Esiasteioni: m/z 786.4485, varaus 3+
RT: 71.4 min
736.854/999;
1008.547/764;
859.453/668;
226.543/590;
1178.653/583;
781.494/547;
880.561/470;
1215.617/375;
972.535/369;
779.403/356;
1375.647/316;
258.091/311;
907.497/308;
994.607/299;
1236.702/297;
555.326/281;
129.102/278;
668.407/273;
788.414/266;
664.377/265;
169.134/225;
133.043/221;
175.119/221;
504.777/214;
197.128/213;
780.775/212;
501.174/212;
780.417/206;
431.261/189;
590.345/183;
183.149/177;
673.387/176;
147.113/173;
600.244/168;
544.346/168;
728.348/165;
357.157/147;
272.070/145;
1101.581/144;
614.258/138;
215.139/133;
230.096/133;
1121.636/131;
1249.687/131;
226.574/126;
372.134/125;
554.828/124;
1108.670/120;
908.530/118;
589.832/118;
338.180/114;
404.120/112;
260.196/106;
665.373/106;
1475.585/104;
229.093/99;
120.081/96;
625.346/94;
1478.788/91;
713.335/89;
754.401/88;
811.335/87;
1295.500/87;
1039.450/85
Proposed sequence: LGRIDILVNNAGITKDNLVYR
P(correct): 99%
Other contenders: nothing close
Elemental formula: C104H177N31O31 | Calculated monoisotopic mass: 2356.3227 Da | Mass error: +0.4 ppm | Explained intensity: 43% | Bond coverage: 14 of 20 | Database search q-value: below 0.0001 | From protein: Ketoreductase domain-containing protein (Ferpe_0886, H9UBV5)
Assignments: 175.119 [y1] | 215.139 [internal-IT] | 229.093 [internal-NN] | 338.180 [y2] | 504.777 [y8²⁺] | 554.828 [b10²⁺] | 555.326 [b5] | 589.832 [y10²⁺] | 590.345 [b11²⁺] | 625.346 [y11²⁺] | 664.377 [y5] | 668.407 [b6] | 779.403 [y6] | 780.417 [y14-NH3²⁺] | 780.775 [prec-NH3³⁺] | 781.494 [b7] | 880.561 [b8] | 907.497 [y7] | 994.607 [b9] | 1008.547 [y8] | 1121.636 [y9] | 1178.653 [y10] | 1236.702 [b12] | 1249.687 [y11]
Likely also present: VPC[Carbamidomethyl]NEIADELGNLK (2+, m/z 786.39): 147.113 [y1] | 197.128 [b2] | 260.196 [y2] | 357.157 [b3] | 431.261 [y4] | 544.346 [y5] | 600.244 [b5] | 673.387 [y6] | 788.414 [y7] | 859.453 [y8] | 972.535 [y9] | 1101.581 [y10] | 1215.617 [y11] | 1375.647 [y12]

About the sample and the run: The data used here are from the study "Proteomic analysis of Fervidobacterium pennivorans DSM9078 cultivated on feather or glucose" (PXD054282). The sample was sourced from Fervidobacterium pennivorans DSM 9078. The sample: strain: DSM 9078; genome: CP003260. Proteins were cut into peptides with trypsin. Analysis was carried out on Orbitrap Exploris 480.